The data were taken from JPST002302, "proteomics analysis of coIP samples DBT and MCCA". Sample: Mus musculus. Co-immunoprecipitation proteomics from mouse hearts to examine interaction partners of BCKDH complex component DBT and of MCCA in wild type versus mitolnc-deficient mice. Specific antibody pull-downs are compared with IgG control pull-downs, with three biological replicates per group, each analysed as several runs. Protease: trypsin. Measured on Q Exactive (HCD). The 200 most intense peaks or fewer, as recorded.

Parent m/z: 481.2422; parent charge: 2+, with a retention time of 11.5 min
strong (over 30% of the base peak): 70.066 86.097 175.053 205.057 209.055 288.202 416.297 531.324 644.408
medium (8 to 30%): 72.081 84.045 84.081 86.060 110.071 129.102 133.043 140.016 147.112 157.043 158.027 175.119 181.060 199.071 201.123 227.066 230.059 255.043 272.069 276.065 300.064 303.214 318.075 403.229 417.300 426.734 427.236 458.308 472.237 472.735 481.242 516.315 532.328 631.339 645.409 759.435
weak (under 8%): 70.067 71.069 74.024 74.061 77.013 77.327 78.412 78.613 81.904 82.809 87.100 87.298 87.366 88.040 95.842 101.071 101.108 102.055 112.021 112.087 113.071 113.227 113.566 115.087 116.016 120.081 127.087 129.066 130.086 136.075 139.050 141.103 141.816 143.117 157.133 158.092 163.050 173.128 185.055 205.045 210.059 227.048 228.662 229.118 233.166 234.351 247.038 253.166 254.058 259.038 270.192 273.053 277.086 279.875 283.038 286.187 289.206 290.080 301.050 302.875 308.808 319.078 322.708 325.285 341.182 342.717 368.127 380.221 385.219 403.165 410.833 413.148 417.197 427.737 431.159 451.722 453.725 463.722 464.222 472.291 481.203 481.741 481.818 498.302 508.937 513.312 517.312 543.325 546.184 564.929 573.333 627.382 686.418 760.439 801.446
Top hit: [+42.0106]-C[+57.0215]DIDIRK
Confidence in the match: highly likely
PTMs: acetylation on the N-terminus and carbamidomethylation on C1
Chemical formula: C39H68N12O14S
Calculated mass: 960.4699 Da
Explained intensity: 48%
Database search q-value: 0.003
Measured neutral mass: 960.470 Da
Order not fixed by the main ion series: none
Ions assigned: imm K-NH3 84.081, imm L/I 86.097, imm L/I iso1 87.100, imm D 88.040, imm K 101.108, imm R-NH3 112.087, y1-H2O 129.102, y1-NH3 130.086, imm C(cam) 133.043, y1 147.112, a1 175.053, int(DI-CO) 201.123, int(DI) 229.118, int(IR) 270.192, y2-NH3 286.187, a2 290.080, b2-H2O 300.064, y2 303.214, b2 318.075, b2 iso1 319.078, y5++ 322.708, y6++ 380.221, int(DIR) 385.219, a3 403.165, b3-H2O 413.148, y3 416.297, y3 iso1 417.300, b3 431.159, precursor-H2O++ 472.237, precursor-H2O++ iso1 472.735, precursor++ 481.242, precursor++ iso1 481.741, int(IDIR) 498.302, y4-H2O 513.312, y4 531.324, y4 iso1 532.328, b4 546.184, y5-NH3 627.382, y5 644.408, y5 iso1 645.409, y6 759.435, y6 iso1 760.439